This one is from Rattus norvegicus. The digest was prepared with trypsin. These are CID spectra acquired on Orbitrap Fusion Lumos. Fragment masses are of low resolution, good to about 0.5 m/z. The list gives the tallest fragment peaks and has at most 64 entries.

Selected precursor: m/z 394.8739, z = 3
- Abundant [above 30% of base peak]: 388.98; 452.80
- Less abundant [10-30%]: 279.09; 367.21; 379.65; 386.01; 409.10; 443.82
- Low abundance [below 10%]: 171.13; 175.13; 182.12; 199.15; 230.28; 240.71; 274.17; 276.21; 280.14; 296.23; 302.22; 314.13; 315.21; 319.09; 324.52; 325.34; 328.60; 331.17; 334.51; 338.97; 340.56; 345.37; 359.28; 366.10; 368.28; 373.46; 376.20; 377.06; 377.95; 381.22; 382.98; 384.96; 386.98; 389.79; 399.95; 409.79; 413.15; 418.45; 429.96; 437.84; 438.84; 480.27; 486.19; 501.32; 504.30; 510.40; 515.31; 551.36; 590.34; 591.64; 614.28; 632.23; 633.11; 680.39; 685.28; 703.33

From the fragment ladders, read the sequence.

A precursor at m/z 394.8739 with charge 3+ means a neutral mass of 1181.600 Da.

Here is the y series, read from the C-terminus and starting from water plus a proton (19.018):
y2 279.09: +260.07 = a gap that could be E + M, or F + L/I, or L/I + M(+15.99), or P + Y
y3 366.10: +87.01 = S
y5 632.23: +266.13 = a gap that could be E + H
y6 703.33: +71.10 = A
How far from the last y ion to MH+? 479.28 = a gap that could be H + L/I, or S + Y, after taking off the terminal +229.16

For the b series, read from the N-terminus and start from a proton (1.007):
b1 367.21: +366.20 = H with the terminal +229.16
b 680.39: +313.18 = an open gap

b 367.21 plus y 703.33 differs from the neutral mass plus two protons by 113.07 = L/I
b 680.39 plus y 632.23 differs from the neutral mass plus two protons by 129.01 = E
b 680.39 plus y 366.10 differs from the neutral mass plus two protons by 137.12 = H

What the steps support is [+229.1629]-HLAEHS{260.07}; they leave the rest open. L stands for leucine or isoleucine, which have the same mass.

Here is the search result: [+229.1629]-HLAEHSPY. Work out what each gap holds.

- PY: calculated 260.116, observed 260.07
Its calculated mass is 1181.603 Da, and the precursor gives 1181.600.

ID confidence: 0.99
Interpreted peaks: 279.09: y(2), 366.10: y(3), 367.21: b(1), 368.28: b(1) 13C, 388.98: parent-H2O+++, 409.10: b(5)++ or y(7)++, 443.82: b(6)-H2O++, 452.80: b(6)++, 501.32: b(7)++, 632.23: y(5), 633.11: y(5) 13C, 680.39: b(4), 703.33: y(6)